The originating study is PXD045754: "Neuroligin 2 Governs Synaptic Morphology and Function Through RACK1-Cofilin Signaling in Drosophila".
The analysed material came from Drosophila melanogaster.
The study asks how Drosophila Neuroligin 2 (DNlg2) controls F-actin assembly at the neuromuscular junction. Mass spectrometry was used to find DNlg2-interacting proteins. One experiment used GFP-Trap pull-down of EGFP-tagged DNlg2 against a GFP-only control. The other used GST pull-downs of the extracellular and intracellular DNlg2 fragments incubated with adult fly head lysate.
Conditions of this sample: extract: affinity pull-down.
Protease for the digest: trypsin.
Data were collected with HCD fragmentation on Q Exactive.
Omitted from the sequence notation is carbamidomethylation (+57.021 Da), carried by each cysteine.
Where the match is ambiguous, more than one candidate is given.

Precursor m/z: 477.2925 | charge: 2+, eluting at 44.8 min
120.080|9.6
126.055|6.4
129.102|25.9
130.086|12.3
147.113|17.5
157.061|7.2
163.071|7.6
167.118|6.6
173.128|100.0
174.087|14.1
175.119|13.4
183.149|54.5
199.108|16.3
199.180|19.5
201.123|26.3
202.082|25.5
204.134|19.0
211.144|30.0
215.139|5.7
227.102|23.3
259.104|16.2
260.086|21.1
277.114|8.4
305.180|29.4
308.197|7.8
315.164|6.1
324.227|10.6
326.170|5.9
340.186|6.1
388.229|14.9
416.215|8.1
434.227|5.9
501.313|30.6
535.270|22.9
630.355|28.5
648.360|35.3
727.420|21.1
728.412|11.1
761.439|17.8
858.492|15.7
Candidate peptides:
- LLPELAAAR (confidence 0.99)
PTMs: none
Chemical formula: C43H76N12O12
Monoisotopic mass: 952.5706 Da
Intensity explained: 15%
Cleavages seen: 4 of 8
Measured neutral mass: 952.570 Da
Order taken from the database: L1-P3
Annotated peaks:
175.119: y(1)
199.180: a(2)
324.227: b(3)
388.229: y(4)
501.313: y(5)
630.355: y(6)